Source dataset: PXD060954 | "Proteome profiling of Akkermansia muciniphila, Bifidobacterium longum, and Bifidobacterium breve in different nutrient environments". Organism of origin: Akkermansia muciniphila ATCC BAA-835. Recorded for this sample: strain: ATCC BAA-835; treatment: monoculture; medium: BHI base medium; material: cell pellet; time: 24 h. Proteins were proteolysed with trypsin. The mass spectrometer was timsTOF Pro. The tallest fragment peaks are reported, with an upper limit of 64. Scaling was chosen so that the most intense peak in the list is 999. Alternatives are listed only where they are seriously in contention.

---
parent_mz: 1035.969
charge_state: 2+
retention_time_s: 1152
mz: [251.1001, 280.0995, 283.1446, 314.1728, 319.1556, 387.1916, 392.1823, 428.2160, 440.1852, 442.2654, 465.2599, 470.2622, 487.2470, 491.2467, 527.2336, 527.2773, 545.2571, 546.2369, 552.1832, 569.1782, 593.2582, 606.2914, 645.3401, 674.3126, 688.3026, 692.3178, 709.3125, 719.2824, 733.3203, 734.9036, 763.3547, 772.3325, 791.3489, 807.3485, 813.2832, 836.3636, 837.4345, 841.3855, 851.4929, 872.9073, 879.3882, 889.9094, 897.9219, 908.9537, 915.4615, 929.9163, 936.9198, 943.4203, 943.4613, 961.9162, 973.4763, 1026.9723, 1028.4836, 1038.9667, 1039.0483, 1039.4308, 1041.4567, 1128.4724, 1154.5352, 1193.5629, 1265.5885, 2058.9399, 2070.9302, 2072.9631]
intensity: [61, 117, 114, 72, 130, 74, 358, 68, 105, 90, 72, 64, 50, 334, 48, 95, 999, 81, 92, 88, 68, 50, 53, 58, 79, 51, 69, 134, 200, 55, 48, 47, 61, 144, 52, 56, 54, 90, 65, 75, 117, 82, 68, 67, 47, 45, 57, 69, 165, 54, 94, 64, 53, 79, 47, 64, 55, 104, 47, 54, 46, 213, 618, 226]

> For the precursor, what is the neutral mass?
Evaluating 2 × (m/z − 1.00728) gives 2069.923 Da.

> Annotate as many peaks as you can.
319.1556 = y3, 545.2571 = y5, 733.3203 = y7, 943.4613 = y9, 1193.5629 = y11, 392.1823 = b3, 491.2467 = b4, 692.3178 = b6, 807.3485 = b7, 1041.4567 = b9, 1128.4724 = b10, 674.3126 = b6-H2O, 251.1001 = a2, 1026.9723 = p-H2O^2+, 2070.9302 = p

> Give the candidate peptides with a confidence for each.
DYLVNSDAYSPLGMPEDGK (prob. 99%)

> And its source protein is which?
Beta-ketoacyl synthase (Amuc_1392, B2UKU3), residues 243 to 261.

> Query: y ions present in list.
y3, y5, y7, y9 and y11.

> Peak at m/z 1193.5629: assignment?
The ion y11 accounts for m/z 1193.5629: the last 11 residues (YSPLGMPEDGK), charge 1+.